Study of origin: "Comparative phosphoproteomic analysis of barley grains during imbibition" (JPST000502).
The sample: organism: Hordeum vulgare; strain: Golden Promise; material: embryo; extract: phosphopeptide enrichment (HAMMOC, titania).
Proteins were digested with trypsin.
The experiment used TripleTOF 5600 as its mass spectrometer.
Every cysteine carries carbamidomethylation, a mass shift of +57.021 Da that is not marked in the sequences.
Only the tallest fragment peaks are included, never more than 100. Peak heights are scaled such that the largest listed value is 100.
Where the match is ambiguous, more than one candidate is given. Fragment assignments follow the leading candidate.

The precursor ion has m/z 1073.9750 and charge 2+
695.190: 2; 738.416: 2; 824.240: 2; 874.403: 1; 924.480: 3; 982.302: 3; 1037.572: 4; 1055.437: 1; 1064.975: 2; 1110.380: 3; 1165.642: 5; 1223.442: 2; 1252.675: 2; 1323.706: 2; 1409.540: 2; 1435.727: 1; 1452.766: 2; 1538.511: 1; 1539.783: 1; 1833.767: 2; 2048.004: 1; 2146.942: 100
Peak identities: precursor at 2146.942, b10 at 1165.642, b9 at 1037.572, y9 at 982.302, b8 at 924.480, y10 at 1110.380, y6 at 695.190, y7 at 824.240, b13 at 1452.766, b12 at 1323.706, y12 at 1409.540, y11 at 1223.442, b11 at 1252.675, y16 at 1833.767, b7 at 738.416, precursor-H2O 2+ at 1064.975, b14 at 1539.783, b13-NH3 at 1435.727
Ranked matches:
* NAKPVVEWLQSAESDDDDE (confident)
PTMs: none
Molecular formula: C90H135N23O38
Calculated mass: 2145.9338 Da
Precursor error: +0.7 ppm
Matched intensity: 97%
Bond coverage: 9 of 18
Precursor neutral mass: 2145.935 Da
Order not shown by the fragments: N1-K3, P4-E7, D15-E19